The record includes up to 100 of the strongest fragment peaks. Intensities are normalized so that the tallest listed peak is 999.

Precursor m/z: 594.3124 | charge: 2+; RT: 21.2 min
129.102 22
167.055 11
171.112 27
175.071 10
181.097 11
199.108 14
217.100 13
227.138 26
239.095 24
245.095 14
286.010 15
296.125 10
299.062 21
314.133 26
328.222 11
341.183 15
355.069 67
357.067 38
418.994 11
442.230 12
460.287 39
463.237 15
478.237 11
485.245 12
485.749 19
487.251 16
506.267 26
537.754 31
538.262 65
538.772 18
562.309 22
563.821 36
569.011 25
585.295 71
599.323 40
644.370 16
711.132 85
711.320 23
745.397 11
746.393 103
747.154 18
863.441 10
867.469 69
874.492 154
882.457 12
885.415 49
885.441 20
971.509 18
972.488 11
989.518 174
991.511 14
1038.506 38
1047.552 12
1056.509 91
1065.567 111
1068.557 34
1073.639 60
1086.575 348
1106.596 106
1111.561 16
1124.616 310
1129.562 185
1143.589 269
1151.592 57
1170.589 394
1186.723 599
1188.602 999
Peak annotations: 599.32: y5, 746.39: y6, 874.49: y7, 989.52: y8, 1086.58: y9, 199.11: b2, 314.13: b3, 442.23: b4, 745.40: b6, 882.46: b7, 485.25: b8^2, 1056.51: b9, 971.51: y8-H2O, 972.49: y8-NH3, 1068.56: y9-H2O, 181.10: b2-H2O, 296.13: b3-H2O, 1038.51: b9-H2O, 171.11: a2, 341.18: internal PDK
Match: TPDKFRHSSL
Est. probability: 0.99
Next best: n/a
Modifications: none
Chemical formula: C52H82N16O16
Calculated mass: 1186.6095 Da
Error: +0.7 ppm
Bonds covered: 9 of 9
Source protein: Neurite extension and migration factor (NEXMIF, Q5QGS0)
Residues: 1059-1068
Species: Homo sapiens
Measured neutral mass: 1186.610 Da

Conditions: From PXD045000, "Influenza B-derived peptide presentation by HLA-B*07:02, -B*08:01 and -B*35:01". This one is from Homo sapiens. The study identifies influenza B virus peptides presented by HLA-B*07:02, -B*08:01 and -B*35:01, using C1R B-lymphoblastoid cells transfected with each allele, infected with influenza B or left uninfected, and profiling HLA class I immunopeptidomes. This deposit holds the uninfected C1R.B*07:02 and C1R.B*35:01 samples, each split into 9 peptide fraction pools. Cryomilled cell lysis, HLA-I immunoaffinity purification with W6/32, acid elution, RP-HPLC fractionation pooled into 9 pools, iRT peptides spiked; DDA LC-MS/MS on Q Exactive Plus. A protease was not used on the sample before the peptides were measured.